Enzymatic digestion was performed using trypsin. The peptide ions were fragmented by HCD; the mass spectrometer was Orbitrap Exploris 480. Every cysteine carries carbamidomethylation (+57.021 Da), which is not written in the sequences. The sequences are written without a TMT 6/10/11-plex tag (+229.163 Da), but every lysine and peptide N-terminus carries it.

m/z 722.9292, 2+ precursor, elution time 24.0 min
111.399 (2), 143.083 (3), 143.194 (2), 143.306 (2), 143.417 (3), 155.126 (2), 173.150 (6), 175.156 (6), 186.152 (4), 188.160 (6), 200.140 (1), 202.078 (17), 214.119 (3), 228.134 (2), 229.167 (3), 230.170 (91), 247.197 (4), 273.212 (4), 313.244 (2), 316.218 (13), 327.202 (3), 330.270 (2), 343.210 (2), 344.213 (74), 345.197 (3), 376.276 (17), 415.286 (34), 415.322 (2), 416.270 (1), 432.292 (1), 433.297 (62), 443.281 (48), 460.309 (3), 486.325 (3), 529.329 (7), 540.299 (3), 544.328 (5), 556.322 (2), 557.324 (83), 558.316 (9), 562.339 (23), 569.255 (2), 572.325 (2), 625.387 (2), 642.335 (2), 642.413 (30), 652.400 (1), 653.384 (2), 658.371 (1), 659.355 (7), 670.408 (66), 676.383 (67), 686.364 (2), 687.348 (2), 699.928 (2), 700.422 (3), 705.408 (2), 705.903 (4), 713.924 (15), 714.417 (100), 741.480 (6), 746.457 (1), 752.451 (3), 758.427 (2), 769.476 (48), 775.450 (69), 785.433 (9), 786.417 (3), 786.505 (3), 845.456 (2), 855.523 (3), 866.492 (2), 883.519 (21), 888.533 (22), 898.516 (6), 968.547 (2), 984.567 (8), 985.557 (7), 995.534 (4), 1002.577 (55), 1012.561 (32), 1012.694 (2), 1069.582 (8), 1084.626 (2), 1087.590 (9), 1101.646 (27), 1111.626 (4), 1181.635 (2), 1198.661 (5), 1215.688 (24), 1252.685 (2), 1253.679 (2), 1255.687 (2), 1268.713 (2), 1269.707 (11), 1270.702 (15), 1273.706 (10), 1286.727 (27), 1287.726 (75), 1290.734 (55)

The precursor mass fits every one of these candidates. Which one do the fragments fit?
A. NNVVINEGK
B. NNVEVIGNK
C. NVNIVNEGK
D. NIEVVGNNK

NVNIVNEGK, choice C. Per candidate, the matched b and y ions number 12 for A, 9 for B, 16 for C and 4 for D.

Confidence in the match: 0.99
Fragment assignments: 376.28 is y1; 433.30 is y2; 562.34 is y3; 676.38 is y4; 775.45 is y5; 888.53 is y6; 1002.58 is y7; 1101.65 is y8; 344.21 is b1; 443.28 is b2; 557.32 is b3; 670.41 is b4; 769.48 is b5; 883.52 is b6; 1012.56 is b7; 1069.58 is b8; 416.27 is y2-NH3; 544.33 is y3-H2O; 658.37 is y4-H2O; 659.36 is y4-NH3; 758.43 is y5-NH3; 984.57 is y7-H2O; 985.56 is y7-NH3; 1084.63 is y8-NH3; 540.30 is b3-NH3; 652.40 is b4-H2O; 653.38 is b4-NH3; 752.45 is b5-NH3; 866.49 is b6-NH3; 995.53 is b7-NH3; 316.22 is a1; 415.29 is a2; 529.33 is a3; 642.41 is a4; 741.48 is a5; 855.52 is a6; 713.92 is precursor-H2O^2; 714.42 is precursor-NH3^2; 200.14 is int NI-CO; 214.12 is int VN; 228.13 is int NI; 327.20 is int VNI; 230.17 is whole tag